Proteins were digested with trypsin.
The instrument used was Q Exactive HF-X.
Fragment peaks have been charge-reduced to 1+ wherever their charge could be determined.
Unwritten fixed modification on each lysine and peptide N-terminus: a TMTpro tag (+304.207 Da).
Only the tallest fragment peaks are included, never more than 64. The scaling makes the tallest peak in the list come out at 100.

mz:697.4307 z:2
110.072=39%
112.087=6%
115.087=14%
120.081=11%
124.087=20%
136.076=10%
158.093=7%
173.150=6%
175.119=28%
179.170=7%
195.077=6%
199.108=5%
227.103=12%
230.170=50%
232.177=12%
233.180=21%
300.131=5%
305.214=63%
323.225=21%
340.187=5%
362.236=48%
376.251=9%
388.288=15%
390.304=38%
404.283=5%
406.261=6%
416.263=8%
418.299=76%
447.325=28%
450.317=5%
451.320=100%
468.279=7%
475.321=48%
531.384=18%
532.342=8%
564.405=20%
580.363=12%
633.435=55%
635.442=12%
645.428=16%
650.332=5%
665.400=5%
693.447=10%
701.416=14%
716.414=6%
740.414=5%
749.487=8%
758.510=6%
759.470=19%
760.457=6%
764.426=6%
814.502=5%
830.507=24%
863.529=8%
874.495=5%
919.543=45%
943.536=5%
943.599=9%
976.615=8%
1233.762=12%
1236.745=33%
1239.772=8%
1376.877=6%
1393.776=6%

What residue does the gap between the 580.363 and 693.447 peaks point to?
Observed difference: 113.084. Matching residue: leucine or isoleucine (L/I). Residue mass: 113.084.

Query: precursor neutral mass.
The m/z less the proton mass (1.00728), all multiplied by 2, is 1392.847 Da.

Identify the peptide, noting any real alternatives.
GLPELEK (95%)

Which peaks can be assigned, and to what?
305.21 -> whole tag; 340.19 -> internal-LPE; 362.24 -> b1; 447.33 -> a2; 451.32 -> y1; 475.32 -> b2; 580.36 -> y2; 693.45 -> y3; 701.42 -> b4; 814.50 -> b5; 919.54 -> y5; 943.54 -> b6

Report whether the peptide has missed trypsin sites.
Missed sites: 0.

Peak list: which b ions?
b1, b2, b4, b5 and b6.

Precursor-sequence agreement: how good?
The error is -0.4 ppm relative to the theoretical m/z of 697.4310.

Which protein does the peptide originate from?
Mitogen-activated protein kinase 12 (MAPK12, P53778), residues 264 to 270.